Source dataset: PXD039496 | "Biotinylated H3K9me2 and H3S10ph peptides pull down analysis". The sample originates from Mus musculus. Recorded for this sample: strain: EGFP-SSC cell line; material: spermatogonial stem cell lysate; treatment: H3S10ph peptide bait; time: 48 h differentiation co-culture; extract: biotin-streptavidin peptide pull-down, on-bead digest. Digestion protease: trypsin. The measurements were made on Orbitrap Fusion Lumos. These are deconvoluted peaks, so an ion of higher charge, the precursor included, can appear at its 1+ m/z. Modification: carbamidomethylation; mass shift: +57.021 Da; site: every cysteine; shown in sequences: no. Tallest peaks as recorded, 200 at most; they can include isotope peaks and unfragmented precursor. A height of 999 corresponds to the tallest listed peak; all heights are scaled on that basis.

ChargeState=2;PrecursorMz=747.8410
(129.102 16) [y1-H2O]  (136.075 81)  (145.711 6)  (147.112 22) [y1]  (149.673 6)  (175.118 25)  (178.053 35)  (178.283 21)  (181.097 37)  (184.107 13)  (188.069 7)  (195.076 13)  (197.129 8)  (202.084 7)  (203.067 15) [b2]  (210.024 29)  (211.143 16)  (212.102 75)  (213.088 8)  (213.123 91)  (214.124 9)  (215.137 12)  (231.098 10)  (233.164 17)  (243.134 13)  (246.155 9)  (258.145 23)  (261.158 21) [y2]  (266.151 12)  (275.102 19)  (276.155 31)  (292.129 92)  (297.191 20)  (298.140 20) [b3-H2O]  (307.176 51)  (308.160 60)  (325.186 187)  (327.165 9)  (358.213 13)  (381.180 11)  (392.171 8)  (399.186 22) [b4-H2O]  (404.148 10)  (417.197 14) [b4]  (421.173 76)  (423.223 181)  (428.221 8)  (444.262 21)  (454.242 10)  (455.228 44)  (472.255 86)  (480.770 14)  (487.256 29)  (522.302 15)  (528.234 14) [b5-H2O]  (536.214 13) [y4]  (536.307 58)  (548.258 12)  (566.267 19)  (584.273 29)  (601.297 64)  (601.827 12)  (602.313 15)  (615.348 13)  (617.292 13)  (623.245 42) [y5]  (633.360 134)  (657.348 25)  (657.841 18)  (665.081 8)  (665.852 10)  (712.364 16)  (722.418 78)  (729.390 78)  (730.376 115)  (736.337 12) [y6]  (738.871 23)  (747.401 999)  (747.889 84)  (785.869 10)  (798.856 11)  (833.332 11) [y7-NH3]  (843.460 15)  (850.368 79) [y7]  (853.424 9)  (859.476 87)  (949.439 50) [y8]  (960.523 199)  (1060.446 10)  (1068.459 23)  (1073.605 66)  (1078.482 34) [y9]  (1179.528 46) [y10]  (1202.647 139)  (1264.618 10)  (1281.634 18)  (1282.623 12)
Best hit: DSLTEVNLSDCNK
Reliability: strong
Modifications: only the fixed ones
Chemical formula: C59H99N17O26S
Monoisotopic mass: 1493.6668 Da
Precursor error: +0.4 ppm
Bonds covered: 10 of 12
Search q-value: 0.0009
From protein: Lysine-specific demethylase 2B (Kdm2b, Q6P1G2)
Residues: 1241-1253
Species: Mus musculus
Observed mass: 1493.667 Da
Residues the ladder does not order: D1-S2, D10-C11